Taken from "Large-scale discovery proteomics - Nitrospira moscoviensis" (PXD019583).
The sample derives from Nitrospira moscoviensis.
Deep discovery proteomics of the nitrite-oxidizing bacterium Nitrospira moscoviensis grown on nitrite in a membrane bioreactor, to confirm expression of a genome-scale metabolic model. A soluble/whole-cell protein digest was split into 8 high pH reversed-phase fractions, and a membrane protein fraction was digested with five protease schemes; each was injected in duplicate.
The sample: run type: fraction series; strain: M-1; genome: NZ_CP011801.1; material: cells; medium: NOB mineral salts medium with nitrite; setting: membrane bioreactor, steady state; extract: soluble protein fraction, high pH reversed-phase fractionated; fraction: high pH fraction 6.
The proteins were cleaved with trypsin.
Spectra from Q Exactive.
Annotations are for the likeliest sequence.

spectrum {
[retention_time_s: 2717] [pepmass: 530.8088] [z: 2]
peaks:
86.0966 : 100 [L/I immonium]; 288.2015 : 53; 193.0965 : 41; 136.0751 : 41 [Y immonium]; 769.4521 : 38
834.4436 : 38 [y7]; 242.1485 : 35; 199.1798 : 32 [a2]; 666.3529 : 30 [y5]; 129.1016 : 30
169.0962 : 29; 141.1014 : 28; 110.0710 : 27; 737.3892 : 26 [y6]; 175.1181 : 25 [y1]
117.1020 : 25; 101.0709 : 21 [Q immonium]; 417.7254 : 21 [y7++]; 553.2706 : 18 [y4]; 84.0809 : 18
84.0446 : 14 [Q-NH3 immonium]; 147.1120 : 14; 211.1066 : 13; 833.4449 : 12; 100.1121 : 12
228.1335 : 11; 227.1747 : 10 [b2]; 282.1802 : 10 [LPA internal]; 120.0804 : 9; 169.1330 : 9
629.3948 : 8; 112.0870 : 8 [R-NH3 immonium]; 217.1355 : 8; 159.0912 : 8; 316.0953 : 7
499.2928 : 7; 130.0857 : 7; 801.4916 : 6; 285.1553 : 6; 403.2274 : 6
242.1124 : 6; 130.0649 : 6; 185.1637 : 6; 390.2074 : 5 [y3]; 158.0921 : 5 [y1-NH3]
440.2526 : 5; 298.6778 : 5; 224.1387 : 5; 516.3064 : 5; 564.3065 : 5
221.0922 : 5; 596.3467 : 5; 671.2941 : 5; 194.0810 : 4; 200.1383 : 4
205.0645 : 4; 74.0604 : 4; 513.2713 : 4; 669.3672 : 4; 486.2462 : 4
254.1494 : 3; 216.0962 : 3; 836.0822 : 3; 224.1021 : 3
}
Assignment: ILPALYSQR
Assignment confidence: very high, 99%
Mods: none | Chemical formula: C49H81N13O13 | Matched intensity: 42% | Protein: Methyltransferase domain-containing protein (NITMOv2_1702, A0A0K2GBY6) | Species: Nitrospira moscoviensis | Order not shown by the fragments: S7-Q8